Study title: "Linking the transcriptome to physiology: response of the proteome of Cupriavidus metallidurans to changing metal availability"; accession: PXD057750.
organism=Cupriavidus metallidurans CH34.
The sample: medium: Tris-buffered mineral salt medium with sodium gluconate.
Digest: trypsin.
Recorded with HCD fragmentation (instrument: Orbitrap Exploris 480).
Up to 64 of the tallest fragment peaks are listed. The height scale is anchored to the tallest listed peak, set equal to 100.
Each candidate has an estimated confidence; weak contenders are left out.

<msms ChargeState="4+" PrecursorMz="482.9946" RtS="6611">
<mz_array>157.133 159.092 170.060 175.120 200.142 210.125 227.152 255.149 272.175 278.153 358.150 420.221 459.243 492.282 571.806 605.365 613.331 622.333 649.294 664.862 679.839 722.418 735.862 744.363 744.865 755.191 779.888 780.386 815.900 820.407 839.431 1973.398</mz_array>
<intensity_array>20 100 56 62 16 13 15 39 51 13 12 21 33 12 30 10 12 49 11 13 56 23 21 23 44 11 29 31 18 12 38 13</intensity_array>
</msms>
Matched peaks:
175.120 y1+ +R
459.243 y3+ +FH
839.431 y6+ +PPW
420.221 y6++
571.806 y8++ +FR
622.333 y9++ +T
679.839 y10++ +D
744.363 y11++ +E
779.888 y12++ +A
735.862 b12++
613.331 y9-H2O++
272.175 a2+
159.092 imm(W)
780.386 y12++ 13C
Sequences that fit:
- WLAAEDTFRPPWFHR (99%)
Mods: none; Elemental formula: C93H125N25O21; Theoretical neutral mass: 1927.9482 Da; Precursor error: +0.6 ppm; Intensity explained: 62%; Backbone bonds with an ion: 8 of 14; Protein's organism: Cupriavidus metallidurans; Stretches of unproven order: W1-A3, F8-R9, P10-W12, F13-H14